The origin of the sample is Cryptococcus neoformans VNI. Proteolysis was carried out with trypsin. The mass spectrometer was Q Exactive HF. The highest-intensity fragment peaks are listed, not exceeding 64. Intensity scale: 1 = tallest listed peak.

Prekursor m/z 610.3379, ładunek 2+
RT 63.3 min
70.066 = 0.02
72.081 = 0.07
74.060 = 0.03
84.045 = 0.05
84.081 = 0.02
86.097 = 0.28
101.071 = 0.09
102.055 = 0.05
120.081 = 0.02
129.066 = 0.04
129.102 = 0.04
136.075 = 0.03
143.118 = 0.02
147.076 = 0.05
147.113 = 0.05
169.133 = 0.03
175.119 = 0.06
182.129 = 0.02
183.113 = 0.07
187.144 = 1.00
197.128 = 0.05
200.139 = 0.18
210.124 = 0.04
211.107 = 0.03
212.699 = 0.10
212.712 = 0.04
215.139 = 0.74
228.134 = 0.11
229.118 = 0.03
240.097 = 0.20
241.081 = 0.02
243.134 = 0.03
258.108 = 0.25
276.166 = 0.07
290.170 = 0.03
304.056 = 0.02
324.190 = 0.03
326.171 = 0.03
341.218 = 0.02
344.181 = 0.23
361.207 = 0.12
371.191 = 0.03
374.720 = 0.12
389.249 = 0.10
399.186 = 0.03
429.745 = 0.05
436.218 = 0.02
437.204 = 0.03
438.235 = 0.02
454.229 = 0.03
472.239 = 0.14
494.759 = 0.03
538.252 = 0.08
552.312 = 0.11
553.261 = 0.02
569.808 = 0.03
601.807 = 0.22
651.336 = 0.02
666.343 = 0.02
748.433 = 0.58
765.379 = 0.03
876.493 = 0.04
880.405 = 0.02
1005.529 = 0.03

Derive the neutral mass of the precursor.
Applying (m/z − 1.00728) × 2 yields 1218.661 Da.

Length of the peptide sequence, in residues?
It contains 10 residues.

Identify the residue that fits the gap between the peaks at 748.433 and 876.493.
A gap of 128.060 fits glutamine (Q), residue mass 128.059.

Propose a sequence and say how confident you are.
TLEQPVYLTR (very strong, 99%)

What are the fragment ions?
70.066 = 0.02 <P immonium>
72.081 = 0.07 <V immonium>
74.060 = 0.03 <a1>
84.045 = 0.05 <E-H2O immonium>
84.081 = 0.02 <none>
86.097 = 0.28 <L/I immonium>
101.071 = 0.09 <Q immonium>
102.055 = 0.05 <E immonium>
120.081 = 0.02 <none>
129.066 = 0.04 <none>
129.102 = 0.04 <none>
136.075 = 0.03 <Y immonium>
143.118 = 0.02 <none>
147.076 = 0.05 <none>
147.113 = 0.05 <none>
169.133 = 0.03 <none>
175.119 = 0.06 <y1>
182.129 = 0.02 <none>
183.113 = 0.07 <none>
187.144 = 1.00 <a2>
197.128 = 0.05 <b2-H2O>
200.139 = 0.18 <none>
210.124 = 0.04 <none>
211.107 = 0.03 <none>
212.699 = 0.10 <none>
212.712 = 0.04 <none>
215.139 = 0.74 <b2>
228.134 = 0.11 <none>
229.118 = 0.03 <none>
240.097 = 0.20 <int. EQ-H2O>
241.081 = 0.02 <none>
243.134 = 0.03 <int. LE>
258.108 = 0.25 <int. EQ>
276.166 = 0.07 <y2>
290.170 = 0.03 <none>
304.056 = 0.02 <none>
324.190 = 0.03 <none>
326.171 = 0.03 <b3-H2O>
341.218 = 0.02 <none>
344.181 = 0.23 <b3>
361.207 = 0.12 <none>
371.191 = 0.03 <int. LEQ>
374.720 = 0.12 <y6^2>
389.249 = 0.10 <y3>
399.186 = 0.03 <none>
429.745 = 0.05 <y7-H2O^2>
436.218 = 0.02 <none>
437.204 = 0.03 <none>
438.235 = 0.02 <none>
454.229 = 0.03 <b4-H2O>
472.239 = 0.14 <b4>
494.759 = 0.03 <y8-NH3^2>
538.252 = 0.08 <none>
552.312 = 0.11 <y4>
553.261 = 0.02 <none>
569.808 = 0.03 <none>
601.807 = 0.22 <none>
651.336 = 0.02 <b6-NH3>
666.343 = 0.02 <none>
748.433 = 0.58 <y6>
765.379 = 0.03 <none>
876.493 = 0.04 <y7>
880.405 = 0.02 <none>
1005.529 = 0.03 <y8>

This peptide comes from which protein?
Coatomer subunit alpha (CNAG_03554, J9VR74), residues 575 to 584.